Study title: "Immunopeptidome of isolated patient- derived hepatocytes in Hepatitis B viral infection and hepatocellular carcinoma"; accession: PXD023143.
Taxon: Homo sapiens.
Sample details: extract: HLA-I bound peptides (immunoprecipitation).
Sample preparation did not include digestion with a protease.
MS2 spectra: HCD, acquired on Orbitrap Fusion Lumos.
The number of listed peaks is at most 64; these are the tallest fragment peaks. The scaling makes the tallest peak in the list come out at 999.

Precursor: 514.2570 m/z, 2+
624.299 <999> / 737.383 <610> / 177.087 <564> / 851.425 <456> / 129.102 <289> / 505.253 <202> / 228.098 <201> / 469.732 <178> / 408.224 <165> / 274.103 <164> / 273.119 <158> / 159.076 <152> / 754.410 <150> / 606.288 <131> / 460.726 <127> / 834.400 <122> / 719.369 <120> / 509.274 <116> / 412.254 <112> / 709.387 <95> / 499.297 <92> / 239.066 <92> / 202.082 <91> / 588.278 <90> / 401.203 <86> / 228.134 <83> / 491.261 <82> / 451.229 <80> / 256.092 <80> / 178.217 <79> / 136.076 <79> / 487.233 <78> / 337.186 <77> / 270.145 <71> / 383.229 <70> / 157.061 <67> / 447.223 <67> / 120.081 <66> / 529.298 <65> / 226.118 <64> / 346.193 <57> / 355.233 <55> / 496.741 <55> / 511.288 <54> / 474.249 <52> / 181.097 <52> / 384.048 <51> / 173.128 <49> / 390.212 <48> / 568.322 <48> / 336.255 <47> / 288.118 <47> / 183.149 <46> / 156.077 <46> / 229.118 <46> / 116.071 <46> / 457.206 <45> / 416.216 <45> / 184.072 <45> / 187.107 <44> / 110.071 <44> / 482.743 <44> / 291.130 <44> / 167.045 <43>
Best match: [Gln->pyro-Glu]-QPKATDLNSA
Reliability: 99%
Mods: cyclisation to pyroglutamate on the N-terminus
Theoretical neutral mass: 1026.4982 Da
Matched intensity: 65%
Bond coverage: 7 of 9
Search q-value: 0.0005
Organism: Homo sapiens
Observed mass: 1026.499 Da
Fragment ions:
624.299 <999> b6 / 737.383 <610> b7 / 177.087 <564> y2 / 851.425 <456> b8 / 129.102 <289> ? / 505.253 <202> parent-H2O++ / 228.098 <201> ? / 469.732 <178> b9++ / 408.224 <165> b4 / 274.103 <164> y3-NH3 / 273.119 <158> y3-H2O / 159.076 <152> y2-H2O / 754.410 <150> ? / 606.288 <131> b6-H2O / 460.726 <127> b9-H2O++ / 834.400 <122> b8-NH3 / 719.369 <120> b7-H2O / 509.274 <116> b5 / 412.254 <112> ? / 709.387 <95> a7 / 499.297 <92> ? / 239.066 <92> ? / 202.082 <91> NS internal / 588.278 <90> ? / 401.203 <86> ATDL internal / 228.134 <83> LN internal / 491.261 <82> b5-H2O / 451.229 <80> ? / 256.092 <80> ? / 178.217 <79> ? / 136.076 <79> ? / 487.233 <78> ? / 337.186 <77> b3 / 270.145 <71> ? / 383.229 <70> ? / 157.061 <67> ? / 447.223 <67> ? / 120.081 <66> ? / 529.298 <65> ? / 226.118 <64> ? / 346.193 <57> ? / 355.233 <55> ? / 496.741 <55> ? / 511.288 <54> ? / 474.249 <52> ? / 181.097 <52> a2 / 384.048 <51> ? / 173.128 <49> ? / 390.212 <48> b4-H2O / 568.322 <48> ? / 336.255 <47> ? / 288.118 <47> ATD internal / 183.149 <46> ? / 156.077 <46> ? / 229.118 <46> DL internal / 116.071 <46> ? / 457.206 <45> ? / 416.216 <45> KATD internal / 184.072 <45> NS-H2O internal / 187.107 <44> ? / 110.071 <44> ? / 482.743 <44> ? / 291.130 <44> y3 / 167.045 <43> ?